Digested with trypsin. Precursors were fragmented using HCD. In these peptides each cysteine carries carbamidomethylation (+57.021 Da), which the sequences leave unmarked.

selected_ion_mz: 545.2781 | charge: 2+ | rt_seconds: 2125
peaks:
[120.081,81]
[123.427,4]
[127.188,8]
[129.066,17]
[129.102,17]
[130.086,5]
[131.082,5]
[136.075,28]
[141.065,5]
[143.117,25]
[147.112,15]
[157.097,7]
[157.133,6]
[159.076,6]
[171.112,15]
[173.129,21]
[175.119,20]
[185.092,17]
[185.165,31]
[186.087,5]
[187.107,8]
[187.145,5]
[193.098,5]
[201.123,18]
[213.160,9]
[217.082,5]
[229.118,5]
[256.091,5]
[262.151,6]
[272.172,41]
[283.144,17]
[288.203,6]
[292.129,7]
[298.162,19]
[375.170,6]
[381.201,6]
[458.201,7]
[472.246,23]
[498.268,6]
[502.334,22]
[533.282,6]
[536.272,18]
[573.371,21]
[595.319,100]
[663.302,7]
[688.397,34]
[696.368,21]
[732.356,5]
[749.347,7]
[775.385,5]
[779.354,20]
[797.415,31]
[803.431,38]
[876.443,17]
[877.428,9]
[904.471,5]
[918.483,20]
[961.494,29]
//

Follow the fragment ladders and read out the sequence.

From precursor m/z 545.2781 and charge 2+, the neutral mass comes to 1088.542 Da.

For the y series, read from the C-terminus and start from water plus a proton (19.018):
y1 175.119: +156.101 = R
y2 288.203: +113.084 = L/I
y4 502.334: +214.131 = a gap that may be L/I + T (this step gives no order)
y5 573.371: +71.037 = A
y6 688.397: +115.026 = D
y7 803.431: +115.034 = D
y8 904.471: +101.040 = T
y9 961.494: +57.023 = G
Step from the last y ion to MH+: 128.05 = a gap that may be Q, or A + G (this step gives no order)

b ions in order from the N-terminus, measured from a proton (1.007):
b ion 129.066: +128.059 = a gap that may be Q, or A + G (this step gives no order)
b ion 186.087: +57.021 = G

What the steps support is <gap 128.059>GTDDA<gap 214.131>LR; they leave the rest open. Any L could be I.

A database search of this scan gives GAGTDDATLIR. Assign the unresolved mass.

- GA: calculated 128.059, observed 128.059
- TL: calculated 214.132, observed 214.131
Peptide mass: 1088.546 Da (calculated).

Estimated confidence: very strong
Annotated peaks: 129.07 b2; 175.12 y1; 186.09 b3; 288.20 y2; 472.25 y9-H2O(2+); 502.33 y4; 536.27 precursor-H2O(2+); 573.37 y5; 688.40 y6; 803.43 y7; 904.47 y8; 961.49 y9